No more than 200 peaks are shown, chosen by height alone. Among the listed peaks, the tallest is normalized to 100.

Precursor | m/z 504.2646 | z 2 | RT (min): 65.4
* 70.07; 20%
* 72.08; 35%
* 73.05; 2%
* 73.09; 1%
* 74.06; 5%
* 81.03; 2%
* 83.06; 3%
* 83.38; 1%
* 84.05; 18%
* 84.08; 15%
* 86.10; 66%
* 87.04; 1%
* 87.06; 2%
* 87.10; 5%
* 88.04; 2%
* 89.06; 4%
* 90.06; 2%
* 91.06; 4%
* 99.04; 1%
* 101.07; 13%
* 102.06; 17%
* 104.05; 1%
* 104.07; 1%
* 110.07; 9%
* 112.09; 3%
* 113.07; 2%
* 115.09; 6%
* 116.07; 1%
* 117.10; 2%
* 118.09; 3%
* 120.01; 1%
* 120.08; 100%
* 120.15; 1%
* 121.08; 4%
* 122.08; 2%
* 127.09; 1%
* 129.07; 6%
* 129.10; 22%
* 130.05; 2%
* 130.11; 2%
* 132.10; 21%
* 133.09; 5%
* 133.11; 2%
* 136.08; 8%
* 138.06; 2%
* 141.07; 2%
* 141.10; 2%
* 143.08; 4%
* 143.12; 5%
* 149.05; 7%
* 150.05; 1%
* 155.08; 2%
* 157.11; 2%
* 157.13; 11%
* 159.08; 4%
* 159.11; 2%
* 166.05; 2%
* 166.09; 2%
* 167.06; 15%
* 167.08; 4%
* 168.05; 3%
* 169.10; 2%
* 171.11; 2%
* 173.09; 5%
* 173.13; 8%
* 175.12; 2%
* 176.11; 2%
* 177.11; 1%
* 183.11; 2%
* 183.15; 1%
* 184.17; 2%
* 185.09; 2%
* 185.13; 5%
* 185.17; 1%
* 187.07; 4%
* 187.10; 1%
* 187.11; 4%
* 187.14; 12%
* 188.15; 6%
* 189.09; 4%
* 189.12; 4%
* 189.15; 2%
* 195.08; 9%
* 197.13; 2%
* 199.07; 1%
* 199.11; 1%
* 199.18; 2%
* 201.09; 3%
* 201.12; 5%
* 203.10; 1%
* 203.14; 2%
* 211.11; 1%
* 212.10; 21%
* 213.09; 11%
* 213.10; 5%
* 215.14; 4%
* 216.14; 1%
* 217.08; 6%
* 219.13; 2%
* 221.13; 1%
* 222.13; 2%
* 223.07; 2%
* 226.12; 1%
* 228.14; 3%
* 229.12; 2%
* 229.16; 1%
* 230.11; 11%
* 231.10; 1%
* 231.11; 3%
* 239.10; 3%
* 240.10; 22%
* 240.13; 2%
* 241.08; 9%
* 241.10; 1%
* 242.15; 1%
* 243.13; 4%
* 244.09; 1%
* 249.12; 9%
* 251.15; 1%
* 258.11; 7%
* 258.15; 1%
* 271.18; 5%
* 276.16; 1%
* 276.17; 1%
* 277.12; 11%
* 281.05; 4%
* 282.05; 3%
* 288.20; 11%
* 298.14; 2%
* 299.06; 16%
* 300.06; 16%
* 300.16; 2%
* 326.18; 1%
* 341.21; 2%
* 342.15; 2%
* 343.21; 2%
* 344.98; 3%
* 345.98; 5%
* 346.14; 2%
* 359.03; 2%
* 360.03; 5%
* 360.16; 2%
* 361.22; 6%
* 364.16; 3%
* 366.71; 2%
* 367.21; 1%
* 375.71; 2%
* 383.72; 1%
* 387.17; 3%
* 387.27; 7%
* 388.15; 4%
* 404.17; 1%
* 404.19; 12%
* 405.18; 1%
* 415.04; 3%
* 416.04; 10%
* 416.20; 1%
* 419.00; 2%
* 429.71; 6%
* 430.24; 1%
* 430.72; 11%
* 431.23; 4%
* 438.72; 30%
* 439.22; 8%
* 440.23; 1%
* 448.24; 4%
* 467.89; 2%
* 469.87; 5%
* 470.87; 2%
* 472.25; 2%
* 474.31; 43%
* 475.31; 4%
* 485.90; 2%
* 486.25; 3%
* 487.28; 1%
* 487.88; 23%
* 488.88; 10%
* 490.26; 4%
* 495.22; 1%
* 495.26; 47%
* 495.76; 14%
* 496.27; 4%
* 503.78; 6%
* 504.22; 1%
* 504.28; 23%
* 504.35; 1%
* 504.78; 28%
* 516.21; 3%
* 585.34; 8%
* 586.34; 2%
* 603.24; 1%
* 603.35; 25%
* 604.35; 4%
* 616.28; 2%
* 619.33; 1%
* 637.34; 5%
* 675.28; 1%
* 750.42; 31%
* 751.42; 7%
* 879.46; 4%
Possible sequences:
- QEFESVRL	0.99
Chemical formula: C44H70N12O15 | Calculated mass: 1006.5084 Da | Mass error: +6.2 ppm | Explained intensity: 51% | Backbone bonds with an ion: 7 of 7 | From protein: Ubiquitin carboxyl-terminal hydrolase 47 (USP47, Q96K76) | Location: 1090-1097 | Neutral mass: 1006.515 Da | Order not shown by the fragments: none
Fragment matches: F immonium at 120.08; L/I immonium at 86.10; precursor-H2O(2+) at 495.26; y4 at 474.31; V immonium at 72.08; y6 at 750.42; b7(2+) at 438.72; y5 at 603.35; b2-H2O at 240.10; y1 at 132.10; E-H2O immonium at 84.05; E immonium at 102.06; precursor-H2O(2+) isotope at 495.76; a1 at 101.07; y2 at 288.20; a2 at 230.11; int EF at 277.12; b2-NH3 at 241.08; int EF-CO at 249.12; y5-H2O at 585.34; b7(2+) isotope at 439.22; y6 isotope at 751.42; y3 at 387.27; b2 at 258.11; b7-H2O(2+) at 429.71; int ES at 217.08; y2-NH3 at 271.18; L/I immonium isotope at 87.10; y4 isotope at 475.31; y5 isotope at 604.35; b3-NH3 at 388.15; y7 at 879.46; int SV at 187.11; F immonium isotope at 121.08; int ES-CO at 189.09; b3-H2O at 387.17; R-NH3 immonium at 112.09; b4-H2O at 516.21; y6-H2O(2+) at 366.71; y1 isotope at 133.11; y6(2+) at 375.71; int SVR at 343.21; y5-H2O isotope at 586.34; int SV-H2O at 169.10; int ESVR at 472.25; int SV-CO at 159.11; int ES-H2O at 199.07; y6-H2O(2+) isotope at 367.21; b5-H2O at 603.24; V immonium isotope at 73.09; b2-H2O isotope at 241.10; b3 at 405.18

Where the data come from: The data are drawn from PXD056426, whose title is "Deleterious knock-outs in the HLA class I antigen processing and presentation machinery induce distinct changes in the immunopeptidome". The sample derives from Homo sapiens. Sample details: strain: HAP1; material: cultured cells; extract: HLA class I immunopeptides (W6/32 immunoprecipitation). The workflow contained no protease digestion step. Setup: Q Exactive HF, HCD.